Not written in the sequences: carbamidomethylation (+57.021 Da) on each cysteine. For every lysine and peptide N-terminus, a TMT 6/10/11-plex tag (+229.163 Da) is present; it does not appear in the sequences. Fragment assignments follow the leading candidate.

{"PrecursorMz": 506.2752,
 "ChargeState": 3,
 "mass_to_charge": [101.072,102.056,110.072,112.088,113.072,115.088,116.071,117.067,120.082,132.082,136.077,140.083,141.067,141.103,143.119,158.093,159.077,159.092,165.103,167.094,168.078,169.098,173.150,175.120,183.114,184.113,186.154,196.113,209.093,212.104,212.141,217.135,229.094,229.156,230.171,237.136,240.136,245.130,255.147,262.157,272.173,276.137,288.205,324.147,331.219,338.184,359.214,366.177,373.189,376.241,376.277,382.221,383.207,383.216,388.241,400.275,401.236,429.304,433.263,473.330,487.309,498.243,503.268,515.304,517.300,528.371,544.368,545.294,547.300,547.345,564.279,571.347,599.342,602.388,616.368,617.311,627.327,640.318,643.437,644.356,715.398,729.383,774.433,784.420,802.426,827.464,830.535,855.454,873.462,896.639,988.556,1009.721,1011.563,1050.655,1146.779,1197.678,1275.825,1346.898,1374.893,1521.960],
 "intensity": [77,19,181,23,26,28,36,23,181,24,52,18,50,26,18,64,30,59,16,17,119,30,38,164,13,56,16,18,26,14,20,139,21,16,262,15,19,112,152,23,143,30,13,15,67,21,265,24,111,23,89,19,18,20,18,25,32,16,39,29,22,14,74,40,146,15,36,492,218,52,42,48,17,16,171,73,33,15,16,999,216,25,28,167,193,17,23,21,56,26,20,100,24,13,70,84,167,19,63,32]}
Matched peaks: {"y1": 175.120, "y2": 272.173, "y4": 547.300, "b1": 359.214, "b2": 545.294, "b3": 644.356, "b4": 715.398, "b5": 802.426, "b6": 873.462, "y1-NH3": 158.093, "y2-NH3": 255.147, "y3-H2O": 382.221, "y3-NH3": 383.207, "y5-NH3": 627.327, "b5-H2O": 784.420, "b6-H2O": 855.454, "a1": 331.219, "a2": 517.300, "a3": 616.368, "a5": 774.433, "int AS-H2O": 141.067, "int AP-CO": 141.103, "int AS": 159.077, "int AP": 169.098, "int PF-CO": 217.135, "int PF": 245.130, "int FQ": 276.137, "int PFQ": 373.189, "Imm-Q": 101.072, "Imm-E": 102.056, "Imm-R-NH3": 112.088, "Imm-F": 120.082, "Imm-W": 159.092, "tag ion": 230.171}
Best candidate: EWVASAPFQPR 99%
Calculated mass: 1515.8037 Da
Bond coverage: 9 of 10
Protein match: Phosphoenolpyruvate synthase (ppsA, Q0KA33)
Protein positions: 94-104
Taxon: Cupriavidus necator
Precursor neutral mass: 1515.804 Da
Order not shown by the fragments: F8-Q9

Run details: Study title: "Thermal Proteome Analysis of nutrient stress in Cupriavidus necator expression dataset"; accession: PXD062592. The analysed material came from Cupriavidus necator H16. Sample conditions: strain: H16; material: cells. Enzyme: trypsin. Instrument = Q Exactive. The peak lists were processed by MaxQuant, which moves fragments of known charge to their 1+ m/z.